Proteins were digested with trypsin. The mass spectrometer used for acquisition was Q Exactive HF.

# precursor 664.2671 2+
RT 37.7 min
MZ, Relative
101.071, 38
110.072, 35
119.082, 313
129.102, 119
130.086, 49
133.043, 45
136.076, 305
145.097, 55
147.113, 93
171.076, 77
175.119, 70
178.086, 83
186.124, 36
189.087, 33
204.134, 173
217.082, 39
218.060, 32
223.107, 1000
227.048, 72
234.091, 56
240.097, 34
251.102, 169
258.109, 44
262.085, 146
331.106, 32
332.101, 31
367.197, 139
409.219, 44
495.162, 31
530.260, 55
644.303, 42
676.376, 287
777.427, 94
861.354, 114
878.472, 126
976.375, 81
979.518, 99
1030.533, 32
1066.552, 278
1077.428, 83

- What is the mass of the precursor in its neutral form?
  (m/z − 1.00728) × 2 = 1326.520 Da.

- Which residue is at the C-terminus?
  The residue is lysine (K).

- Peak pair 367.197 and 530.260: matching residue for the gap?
  The gap is 163.063, which matches tyrosine (Y), residue mass 163.063.

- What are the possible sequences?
  SYTDGC[Carbamidomethyl]NYYGK - firm

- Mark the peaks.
  129.10 -> y1-H2O, 130.09 -> y1-NH3, 133.04 -> imm. C(cam), 136.08 -> imm. Y, 147.11 -> y1, 186.12 -> y2-H2O, 189.09 -> internal-TD-CO, 204.13 -> y2, 217.08 -> internal-TD, 218.06 -> internal-GC[Carbamidomethyl], 223.11 -> a2, 251.10 -> b2, 332.10 -> internal-GC[Carbamidomethyl]N, 367.20 -> y3, 495.16 -> internal-GC[Carbamidomethyl]NY, 530.26 -> y4, 644.30 -> y5, 861.35 -> y7, 976.38 -> y8, 1077.43 -> y9
Likely interfering peptide: TC[Carbamidomethyl]STTTPAVYAR (2+, m/z 664.32): 175.12 -> y1, 262.09 -> b2, 409.22 -> y3, 676.38 -> y6, 777.43 -> y7, 878.47 -> y8, 979.52 -> y9, 1066.55 -> y10